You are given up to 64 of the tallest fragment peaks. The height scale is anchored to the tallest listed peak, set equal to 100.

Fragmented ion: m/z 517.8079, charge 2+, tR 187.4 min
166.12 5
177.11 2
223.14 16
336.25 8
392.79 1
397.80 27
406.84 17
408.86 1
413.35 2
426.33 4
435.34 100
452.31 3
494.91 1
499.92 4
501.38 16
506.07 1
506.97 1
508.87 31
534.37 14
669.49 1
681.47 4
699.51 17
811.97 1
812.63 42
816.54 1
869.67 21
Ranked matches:
1. (+229.16)-ASLPTLGF (confidence 98%)
Mods: a TMT 6/10/11-plex tag on the N-terminus | Elemental formula: C46[13C]4H80N9[15N]O13 | Explained intensity: 51% | Bonds covered: 4 of 7 | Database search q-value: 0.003 | Protein match: Adenylosuccinate lyase (ADSL, P30566) | Residues: 150-157 | Protein's organism: Homo sapiens | Specificity: one end was not made by the enzyme | Order not shown by the fragments: A1-L3, P4-T5
Annotation:
  812.63 b6
  508.87 p-H2O²⁺
  869.67 b7
  699.51 b5
  501.38 b3
  223.14 y2
  534.37 y5
  336.25 y3
  166.12 y1
  681.47 b5-H2O

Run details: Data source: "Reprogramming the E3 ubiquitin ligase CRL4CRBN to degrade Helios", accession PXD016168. organism=Homo sapiens. Sample details: run type: fraction series; strain: Jurkat; material: cells; health: T-cell acute lymphoblastic leukemia cell line; time: 4 hours; tmt channels: vehicle (DMSO) x3, ALV1 1 µM, ALV2 1 µM; fraction: 18. Enzymatic digestion was performed using trypsin. Fragmentation: CID; instrument: Orbitrap Fusion Lumos. MS2 resolution: low (0.5 m/z tolerance).